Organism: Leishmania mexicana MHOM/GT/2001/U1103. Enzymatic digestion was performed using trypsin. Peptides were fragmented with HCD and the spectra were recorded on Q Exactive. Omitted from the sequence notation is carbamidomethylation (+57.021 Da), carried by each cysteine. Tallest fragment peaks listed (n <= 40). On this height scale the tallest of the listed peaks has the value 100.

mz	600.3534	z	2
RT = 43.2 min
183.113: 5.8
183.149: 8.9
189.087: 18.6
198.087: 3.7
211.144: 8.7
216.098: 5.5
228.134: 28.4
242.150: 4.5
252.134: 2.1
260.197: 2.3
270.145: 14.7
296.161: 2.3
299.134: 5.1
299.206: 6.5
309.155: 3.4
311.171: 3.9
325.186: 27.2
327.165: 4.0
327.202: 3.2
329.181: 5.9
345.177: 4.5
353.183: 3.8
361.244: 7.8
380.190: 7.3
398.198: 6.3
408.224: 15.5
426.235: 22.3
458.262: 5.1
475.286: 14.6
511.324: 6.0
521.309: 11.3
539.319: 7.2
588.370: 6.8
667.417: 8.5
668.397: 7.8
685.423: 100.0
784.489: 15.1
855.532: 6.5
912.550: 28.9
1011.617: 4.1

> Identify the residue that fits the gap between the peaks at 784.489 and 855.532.
Peak-to-peak difference 71.043; matches alanine (A), residue mass 71.037.

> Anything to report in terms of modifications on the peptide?
No, there is none to report.

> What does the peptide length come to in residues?
The peptide is 12 residues long.

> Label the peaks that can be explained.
[(183.149, "int(PL-CO)"), (189.087, "b(2)"), (198.087, "int(NT-H2O)"), (211.144, "int(PL)"), (216.098, "int(NT)"), (228.134, "int(LN)"), (260.197, "y(2)"), (270.145, "b(3)-H2O"), (311.171, "int(LNT-H2O)"), (325.186, "int(PLN)"), (327.165, "b(4)-H2O"), (327.202, "int(VGAV)"), (329.181, "int(LNT)"), (345.177, "b(4)"), (361.244, "y(3)"), (398.198, "b(5)-H2O"), (426.235, "int(PLNT)"), (458.262, "y(4)-NH3"), (475.286, "y(4)"), (539.319, "int(PLNTL)"), (588.370, "y(5)"), (667.417, "y(6)-H2O"), (668.397, "y(6)-NH3"), (685.423, "y(6)"), (784.489, "y(7)"), (855.532, "y(8)"), (912.550, "y(9)"), (1011.617, "y(10)")]

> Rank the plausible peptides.
STVGAVPLNTLK
Reliability: 99%

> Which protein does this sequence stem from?
Uncharacterized protein (LMXM_13_0850, E9APA9), residues 406 to 417.

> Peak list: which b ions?
b2 and b4.